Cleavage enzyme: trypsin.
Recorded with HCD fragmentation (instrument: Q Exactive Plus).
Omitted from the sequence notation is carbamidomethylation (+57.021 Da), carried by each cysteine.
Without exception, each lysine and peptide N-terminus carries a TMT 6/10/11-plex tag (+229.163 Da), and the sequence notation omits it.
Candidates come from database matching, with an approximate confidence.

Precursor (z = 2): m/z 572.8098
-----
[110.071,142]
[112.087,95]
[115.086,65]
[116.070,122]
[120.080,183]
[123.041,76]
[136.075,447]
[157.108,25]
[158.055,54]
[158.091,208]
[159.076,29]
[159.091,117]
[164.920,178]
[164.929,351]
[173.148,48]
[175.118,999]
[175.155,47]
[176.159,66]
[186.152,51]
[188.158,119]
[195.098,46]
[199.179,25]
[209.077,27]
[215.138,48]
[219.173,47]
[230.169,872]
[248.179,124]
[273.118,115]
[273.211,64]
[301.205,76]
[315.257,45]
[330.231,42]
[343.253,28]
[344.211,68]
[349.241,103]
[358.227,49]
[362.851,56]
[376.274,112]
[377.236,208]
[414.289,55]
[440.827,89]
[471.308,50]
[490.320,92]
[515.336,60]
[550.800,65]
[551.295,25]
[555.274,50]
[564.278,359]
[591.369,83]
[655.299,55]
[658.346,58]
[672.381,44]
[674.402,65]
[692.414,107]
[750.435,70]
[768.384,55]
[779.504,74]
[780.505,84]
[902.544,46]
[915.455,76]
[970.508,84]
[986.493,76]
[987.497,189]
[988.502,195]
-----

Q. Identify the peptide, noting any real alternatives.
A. FLTTYDR
Confidence: probable

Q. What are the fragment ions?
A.
Imm-R-NH3: 112.09
Imm-F: 120.08
Imm-Y: 136.08
y1-H2O: 157.11
y1-NH3: 158.09
y1: 175.12
cleaved tag: 230.17
y2-NH3: 273.12
a1: 349.24
b1: 377.24
b2: 490.32
b3: 591.37
y5: 655.30
b4-H2O: 674.40
b4: 692.41
y6: 768.38
b6: 970.51

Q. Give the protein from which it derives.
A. Phosphatidylinositol 5-phosphate 4-kinase type-2 beta (Pip4k2b, Q80XI4), residues 139 to 145.

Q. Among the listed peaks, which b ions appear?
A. b1, b2, b3, b4 and b6.